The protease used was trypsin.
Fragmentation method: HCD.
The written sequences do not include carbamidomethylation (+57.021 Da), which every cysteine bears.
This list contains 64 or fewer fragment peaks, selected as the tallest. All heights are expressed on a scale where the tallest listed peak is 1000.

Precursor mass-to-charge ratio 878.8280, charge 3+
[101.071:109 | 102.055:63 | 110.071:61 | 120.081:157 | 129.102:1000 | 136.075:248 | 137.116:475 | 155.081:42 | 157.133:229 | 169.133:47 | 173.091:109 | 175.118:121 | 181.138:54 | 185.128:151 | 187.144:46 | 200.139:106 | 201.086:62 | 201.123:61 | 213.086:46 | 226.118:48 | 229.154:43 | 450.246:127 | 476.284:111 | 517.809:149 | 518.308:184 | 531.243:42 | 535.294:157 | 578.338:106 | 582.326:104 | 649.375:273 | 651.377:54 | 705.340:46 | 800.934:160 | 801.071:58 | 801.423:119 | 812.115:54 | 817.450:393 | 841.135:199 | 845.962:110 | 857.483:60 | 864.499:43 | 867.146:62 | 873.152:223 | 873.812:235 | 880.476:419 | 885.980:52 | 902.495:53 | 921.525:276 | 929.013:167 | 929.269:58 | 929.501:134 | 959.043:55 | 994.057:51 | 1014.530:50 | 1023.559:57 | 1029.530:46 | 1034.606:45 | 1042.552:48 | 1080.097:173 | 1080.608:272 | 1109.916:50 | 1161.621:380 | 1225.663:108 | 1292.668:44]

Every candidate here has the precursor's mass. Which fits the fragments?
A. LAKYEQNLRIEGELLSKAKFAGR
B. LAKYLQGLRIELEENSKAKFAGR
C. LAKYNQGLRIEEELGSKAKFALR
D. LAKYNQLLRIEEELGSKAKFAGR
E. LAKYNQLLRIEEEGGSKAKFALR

Candidate D: LAKYNQLLRIEEELGSKAKFAGR. Counting the matched b and y ions gives 12 for A, 13 for B, 7 for C, 21 for D and 13 for E.

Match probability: 99%
Peak identities: 817.450 is y21+++, 1161.621 is y20++, 921.525 is y9, 649.375 is y6, 1080.608 is y19++ iso1, 136.075 is imm(Y), 157.133 is a2, 873.152 is p-NH3+++, 841.135 is y22+++, 518.308 is y10++ iso1, 1080.097 is y19++, 800.934 is b13++, 120.081 is imm(F), 185.128 is b2, 517.809 is y10++, 929.501 is b16++, 450.246 is y4, 175.118 is y1, 476.284 is b4, 845.962 is y15++, 101.071 is imm(Q), 1225.663 is y21++, 578.338 is y5, 200.139 is internal AK, 582.326 is y11++, 102.055 is imm(E), 857.483 is b14++, 959.043 is y17++, 902.495 is y16++, 885.980 is b15++, 1034.606 is y10, 864.499 is y8